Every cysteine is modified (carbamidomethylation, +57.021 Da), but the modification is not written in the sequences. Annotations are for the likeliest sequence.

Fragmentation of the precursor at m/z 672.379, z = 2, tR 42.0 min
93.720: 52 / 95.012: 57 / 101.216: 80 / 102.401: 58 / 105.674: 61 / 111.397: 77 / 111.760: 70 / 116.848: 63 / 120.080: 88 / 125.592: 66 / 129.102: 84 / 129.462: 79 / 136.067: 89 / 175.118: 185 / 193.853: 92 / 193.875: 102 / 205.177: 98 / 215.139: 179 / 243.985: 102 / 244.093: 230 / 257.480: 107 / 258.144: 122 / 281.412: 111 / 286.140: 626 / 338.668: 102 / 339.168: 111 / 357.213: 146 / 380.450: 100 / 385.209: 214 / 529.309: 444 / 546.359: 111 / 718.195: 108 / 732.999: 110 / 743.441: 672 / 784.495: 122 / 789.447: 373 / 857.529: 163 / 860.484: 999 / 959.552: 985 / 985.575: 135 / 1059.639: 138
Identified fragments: 175.118 y1 +R | 789.447 y7 | 860.484 y8 +A | 959.552 y9 +V | 286.140 b3 +GDL | 385.209 b4 +V | 258.144 a3 | 357.213 a4 | 215.139 internal IT
ID: GDLVVAEGITTLR
Est. probability: 0.90
Molecular formula: C58H102N16O20 | Calculated mass: 1342.7456 Da | Neutral mass: 1342.743 Da | Residues the ladder does not order: G1-L3, E7-L12

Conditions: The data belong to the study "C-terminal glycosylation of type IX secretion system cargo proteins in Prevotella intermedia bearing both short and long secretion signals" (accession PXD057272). Material from Prevotella intermedia ATCC 25611 = DSM 20706 was analysed. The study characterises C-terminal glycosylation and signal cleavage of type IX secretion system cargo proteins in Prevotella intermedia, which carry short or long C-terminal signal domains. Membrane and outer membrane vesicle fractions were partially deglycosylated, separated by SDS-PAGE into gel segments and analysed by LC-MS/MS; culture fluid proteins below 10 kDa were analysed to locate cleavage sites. Sample details: strain: ATCC 25611; medium: brain-heart infusion and tryptic soy broth with hemin, vitamin K and cysteine; time: 24 h growth. The peptides result from digestion with trypsin. Instrument: Orbitrap Fusion Lumos.